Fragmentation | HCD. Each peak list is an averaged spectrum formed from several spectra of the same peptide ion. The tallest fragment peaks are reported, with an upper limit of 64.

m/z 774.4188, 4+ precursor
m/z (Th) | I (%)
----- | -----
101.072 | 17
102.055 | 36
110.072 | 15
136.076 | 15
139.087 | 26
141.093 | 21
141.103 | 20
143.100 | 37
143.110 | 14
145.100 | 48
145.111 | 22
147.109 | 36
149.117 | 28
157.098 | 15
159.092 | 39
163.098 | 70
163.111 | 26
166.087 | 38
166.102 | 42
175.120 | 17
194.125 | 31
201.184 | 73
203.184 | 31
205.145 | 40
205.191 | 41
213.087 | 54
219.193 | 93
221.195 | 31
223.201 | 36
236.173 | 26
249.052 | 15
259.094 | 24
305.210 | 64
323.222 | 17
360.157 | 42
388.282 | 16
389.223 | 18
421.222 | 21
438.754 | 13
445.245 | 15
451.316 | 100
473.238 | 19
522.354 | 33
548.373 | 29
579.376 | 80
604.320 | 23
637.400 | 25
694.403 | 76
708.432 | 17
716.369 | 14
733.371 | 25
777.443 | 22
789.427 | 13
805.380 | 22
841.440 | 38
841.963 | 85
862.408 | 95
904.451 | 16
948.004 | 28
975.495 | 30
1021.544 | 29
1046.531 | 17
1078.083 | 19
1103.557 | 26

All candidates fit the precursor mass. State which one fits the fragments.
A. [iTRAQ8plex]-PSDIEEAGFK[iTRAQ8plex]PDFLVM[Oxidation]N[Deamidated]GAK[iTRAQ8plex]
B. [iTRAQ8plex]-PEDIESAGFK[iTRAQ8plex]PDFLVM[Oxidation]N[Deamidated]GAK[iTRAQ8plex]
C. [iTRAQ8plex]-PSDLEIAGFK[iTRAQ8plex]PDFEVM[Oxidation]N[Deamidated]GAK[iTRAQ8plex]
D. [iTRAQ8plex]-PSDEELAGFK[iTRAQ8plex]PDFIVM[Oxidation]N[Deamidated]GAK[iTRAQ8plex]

Choice D, [iTRAQ8plex]-PSDEELAGFK[iTRAQ8plex]PDFIVM[Oxidation]N[Deamidated]GAK[iTRAQ8plex]. Matched b and y fragment ions: 14 for A, 13 for B, 8 for C and 16 for D.

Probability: 99%
Assigned peaks:
102.055 E immonium
305.210 intact tag
360.157 int. PDF
389.223 y5-CH4SO²⁺
421.222 y5²⁺
451.316 y1
473.238 int. PDFI
522.354 y2
579.376 y3
604.320 b3
637.400 int. GFK[iTRAQ8plex]
694.403 y4
708.432 int. AGFK[iTRAQ8plex]
733.371 b4
777.443 y5-CH4SO
841.440 y5
841.963 b10²⁺
862.408 b5
948.004 b12²⁺
975.495 b6
1021.544 b13²⁺
1046.531 b7
1078.083 b14²⁺
1103.557 b8